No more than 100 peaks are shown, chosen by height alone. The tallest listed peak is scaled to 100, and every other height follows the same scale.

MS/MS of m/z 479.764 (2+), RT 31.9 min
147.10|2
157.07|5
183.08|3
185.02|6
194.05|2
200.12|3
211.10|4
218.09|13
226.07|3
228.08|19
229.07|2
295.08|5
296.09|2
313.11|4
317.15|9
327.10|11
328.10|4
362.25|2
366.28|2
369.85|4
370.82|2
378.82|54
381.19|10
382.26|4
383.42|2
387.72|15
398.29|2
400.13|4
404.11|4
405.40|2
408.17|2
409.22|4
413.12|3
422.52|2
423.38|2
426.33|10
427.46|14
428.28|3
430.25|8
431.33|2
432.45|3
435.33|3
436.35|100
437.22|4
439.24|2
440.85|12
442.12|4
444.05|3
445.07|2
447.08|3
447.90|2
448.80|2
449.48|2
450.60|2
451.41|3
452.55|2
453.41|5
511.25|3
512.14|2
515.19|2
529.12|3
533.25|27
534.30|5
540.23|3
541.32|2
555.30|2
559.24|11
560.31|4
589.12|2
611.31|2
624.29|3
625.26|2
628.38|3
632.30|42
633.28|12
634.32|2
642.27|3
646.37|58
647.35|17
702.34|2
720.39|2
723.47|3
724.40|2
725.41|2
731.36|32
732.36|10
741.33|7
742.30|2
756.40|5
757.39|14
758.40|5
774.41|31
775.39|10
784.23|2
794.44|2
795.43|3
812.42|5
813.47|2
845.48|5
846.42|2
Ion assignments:
- 147.10: y1
- 218.09: y2
- 317.15: y3
- 430.25: y4
- 559.24: y5
- 646.37: y6
- 774.41: y7
- 387.72: y7²⁺
- 436.35: y8²⁺
- 185.02: b2
- 313.11: b3
- 400.13: b4
- 529.12: b5
- 642.27: b6
- 741.33: b7
- 812.42: b8
- 200.12: y2-H2O
- 628.38: y6-H2O
- 756.40: y7-H2O
- 757.39: y7-NH3
- 378.82: y7-H2O²⁺
- 295.08: b3-H2O
- 511.25: b5-H2O
- 624.29: b6-H2O
- 794.44: b8-H2O
- 795.43: b8-NH3
- 157.07: a2
- 431.33: y4 iso1
- 560.31: y5 iso1
- 647.35: y6 iso1
- 742.30: b7 iso1
- 758.40: y7-NH3 iso1
- 775.39: y7 iso1
- 813.47: b8 iso1
Peptide matches:
  SPQSELVAK (confidence 0.99)
Modified residues: none
Calculated monoisotopic mass: 957.5131 Da
Share of listed intensity explained: 55%
Bonds covered: 8 of 8
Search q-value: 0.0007
From protein: Phosphate acetyltransferase (pta, Q600E9)
Residues: 204-212
Neutral mass: 957.513 Da
Order taken from the database: none

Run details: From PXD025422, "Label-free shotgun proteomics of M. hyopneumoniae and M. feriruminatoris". Species in the dataset: Mesomycoplasma hyopneumoniae 232 and Mycoplasma feriruminatoris. Sample details: strain: 232; material: cells; medium: Hayflick medium without glucose with 0.5% sodium pyruvate; time: 48 h growth. Protease for the digest: trypsin. Instrument and fragmentation method: LTQ Orbitrap Velos, CID. Fragments were measured at unit resolution, so match them within 0.5 m/z.